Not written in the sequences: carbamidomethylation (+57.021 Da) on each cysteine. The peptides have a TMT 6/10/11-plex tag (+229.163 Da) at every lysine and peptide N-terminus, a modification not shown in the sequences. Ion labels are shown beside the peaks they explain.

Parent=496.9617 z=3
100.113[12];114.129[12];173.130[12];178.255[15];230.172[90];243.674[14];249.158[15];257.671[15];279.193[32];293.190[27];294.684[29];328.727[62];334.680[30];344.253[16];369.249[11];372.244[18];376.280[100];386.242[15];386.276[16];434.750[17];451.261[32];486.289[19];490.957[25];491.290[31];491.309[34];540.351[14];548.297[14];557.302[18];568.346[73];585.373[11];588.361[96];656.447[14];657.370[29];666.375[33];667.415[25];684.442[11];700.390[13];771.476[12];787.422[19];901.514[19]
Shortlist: not identified

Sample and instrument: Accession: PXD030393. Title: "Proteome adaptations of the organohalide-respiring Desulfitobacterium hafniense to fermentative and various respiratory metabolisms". Origin (species): Desulfitobacterium hafniense DCB-2. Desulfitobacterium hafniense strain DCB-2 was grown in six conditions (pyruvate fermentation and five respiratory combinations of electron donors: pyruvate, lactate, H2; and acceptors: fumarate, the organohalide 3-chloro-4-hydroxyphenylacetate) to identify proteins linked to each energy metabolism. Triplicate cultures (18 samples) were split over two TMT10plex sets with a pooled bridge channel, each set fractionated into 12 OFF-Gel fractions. Experimental condition: strain: DCB-2; material: cells; extract: OFF-Gel peptide fraction; fraction: 12. The proteins underwent trypsin digestion. Instrument and fragmentation method: Orbitrap Fusion Lumos, HCD.